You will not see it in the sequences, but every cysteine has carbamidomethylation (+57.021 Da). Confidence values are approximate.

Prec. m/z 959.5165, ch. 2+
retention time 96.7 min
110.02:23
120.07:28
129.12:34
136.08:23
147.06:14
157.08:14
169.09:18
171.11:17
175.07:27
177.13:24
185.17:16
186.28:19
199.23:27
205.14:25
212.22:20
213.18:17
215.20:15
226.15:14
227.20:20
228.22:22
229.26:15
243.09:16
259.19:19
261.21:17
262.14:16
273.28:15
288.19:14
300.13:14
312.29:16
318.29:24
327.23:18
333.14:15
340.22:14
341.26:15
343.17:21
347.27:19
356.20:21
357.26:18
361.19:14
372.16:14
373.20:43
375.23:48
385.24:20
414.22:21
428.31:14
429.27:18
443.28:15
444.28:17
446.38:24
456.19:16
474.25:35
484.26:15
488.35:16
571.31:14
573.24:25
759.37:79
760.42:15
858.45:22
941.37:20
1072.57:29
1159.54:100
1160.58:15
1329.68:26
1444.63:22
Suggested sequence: GFIGVDGISLTVGEVTPTR, firm, 99%
PTMs: none; Molecular formula: C85H140N22O28; Neutral mass: 1917.018 Da
Ion assignments: y1 175.07, y3 373.20, y5 573.24, y8 858.45, y10 1072.57, y11 1159.54, y13 1329.68, b2 205.14, b3 318.29, b4 375.23, y1-H2O 157.08, y2-NH3 259.19, y3-NH3 356.20, b3-H2O 300.13, a2 177.13, a4 347.27, b5-H2O or y4-H2O 456.19, y4 or b5 474.25, b6-H2O or y11-H2O(2+) 571.31, y7 or b8 759.37, y14 or b15 1444.63, immonium F 120.07, y11 isotope 1160.58

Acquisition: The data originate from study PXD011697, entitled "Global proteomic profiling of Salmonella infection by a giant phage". Species of origin: Salmonella phage SPN3US. The sample: material: cells; medium: M9CA medium with glucose. Digestion: trypsin. Data were collected on Orbitrap Fusion Lumos. Low-resolution MS/MS; allow 0.5 m/z on fragment masses.